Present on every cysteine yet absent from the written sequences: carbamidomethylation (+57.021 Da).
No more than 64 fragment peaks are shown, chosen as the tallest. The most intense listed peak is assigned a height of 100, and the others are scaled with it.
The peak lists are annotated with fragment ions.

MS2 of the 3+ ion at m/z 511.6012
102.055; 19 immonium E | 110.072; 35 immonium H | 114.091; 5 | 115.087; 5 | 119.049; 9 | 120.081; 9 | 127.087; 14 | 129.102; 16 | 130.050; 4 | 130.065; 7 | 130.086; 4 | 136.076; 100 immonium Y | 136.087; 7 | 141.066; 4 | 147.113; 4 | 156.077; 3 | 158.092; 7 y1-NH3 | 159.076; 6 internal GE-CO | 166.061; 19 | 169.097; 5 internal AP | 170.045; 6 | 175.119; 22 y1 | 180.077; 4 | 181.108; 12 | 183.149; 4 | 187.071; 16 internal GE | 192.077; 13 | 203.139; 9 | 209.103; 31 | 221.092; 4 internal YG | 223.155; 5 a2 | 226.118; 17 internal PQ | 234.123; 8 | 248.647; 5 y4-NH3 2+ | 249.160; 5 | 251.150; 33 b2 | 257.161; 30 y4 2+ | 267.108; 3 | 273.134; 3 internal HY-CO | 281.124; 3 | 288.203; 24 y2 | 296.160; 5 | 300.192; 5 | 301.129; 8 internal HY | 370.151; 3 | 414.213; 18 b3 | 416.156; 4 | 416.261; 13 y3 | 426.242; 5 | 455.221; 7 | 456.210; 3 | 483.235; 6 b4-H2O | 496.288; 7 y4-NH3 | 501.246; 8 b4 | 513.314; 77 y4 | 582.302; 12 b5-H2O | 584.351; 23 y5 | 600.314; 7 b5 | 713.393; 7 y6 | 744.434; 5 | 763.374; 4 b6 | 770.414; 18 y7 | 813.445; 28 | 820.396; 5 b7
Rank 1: IHYSVYGEAPQIR [99%]
Modified residues: none
Precursor error: +2.2 ppm
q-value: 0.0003
Observed mass: 1531.782 Da

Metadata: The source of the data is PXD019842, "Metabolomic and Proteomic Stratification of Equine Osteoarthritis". Sample source (organism): Equus caballus. The sample: material: synovial fluid; extract: ProteoMiner depleted. Proteins were digested with trypsin. These spectra were measured on Q Exactive.